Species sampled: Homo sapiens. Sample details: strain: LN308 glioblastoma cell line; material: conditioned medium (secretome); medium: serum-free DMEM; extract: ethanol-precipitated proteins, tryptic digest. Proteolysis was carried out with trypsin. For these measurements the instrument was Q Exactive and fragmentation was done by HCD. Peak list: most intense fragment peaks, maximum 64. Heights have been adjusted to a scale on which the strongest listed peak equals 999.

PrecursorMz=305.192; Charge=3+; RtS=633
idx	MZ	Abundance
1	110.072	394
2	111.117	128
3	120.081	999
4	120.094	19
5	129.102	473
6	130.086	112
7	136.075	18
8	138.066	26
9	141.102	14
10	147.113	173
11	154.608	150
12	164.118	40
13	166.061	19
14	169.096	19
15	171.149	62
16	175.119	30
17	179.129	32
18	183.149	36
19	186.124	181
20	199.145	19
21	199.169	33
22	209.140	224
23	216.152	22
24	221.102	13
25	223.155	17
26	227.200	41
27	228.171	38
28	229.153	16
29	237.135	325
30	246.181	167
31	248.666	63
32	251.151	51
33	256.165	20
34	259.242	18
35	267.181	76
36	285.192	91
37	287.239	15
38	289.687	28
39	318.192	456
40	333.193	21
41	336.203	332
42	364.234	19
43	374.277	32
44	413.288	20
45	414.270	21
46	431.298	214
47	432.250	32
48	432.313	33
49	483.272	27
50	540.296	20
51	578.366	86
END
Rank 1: HVVFGKVK [99%]
Chemical formula: C44H72N12O9 | Intensity explained: 83% | Protein match: Peptidyl-prolyl cis-trans isomerase A (PPIA, P62937) | Organism: Homo sapiens | Neutral mass: 912.554 Da | Residues the ladder does not order: H1-V2
Assigned peaks: 147.11 y1+; 246.18 y2+; 374.28 y3+; 431.30 y4+; 216.15 y4++; 578.37 y5+; 289.69 y5++; 237.14 b2+; 336.20 b3+; 483.27 b4+; 540.30 b5+; 129.10 y1-H2O+; 130.09 y1-NH3+; 228.17 y2-H2O+; 229.15 y2-NH3+; 179.13 y3-NH3++; 413.29 y4-H2O+; 414.27 y4-NH3+; 318.19 b3-H2O+; 209.14 a2+; 171.15 internal VV-CO; 186.12 internal GK; 199.15 internal VV; 285.19 internal GKV; 333.19 internal FGK; 110.07 imm. H; 120.08 imm. F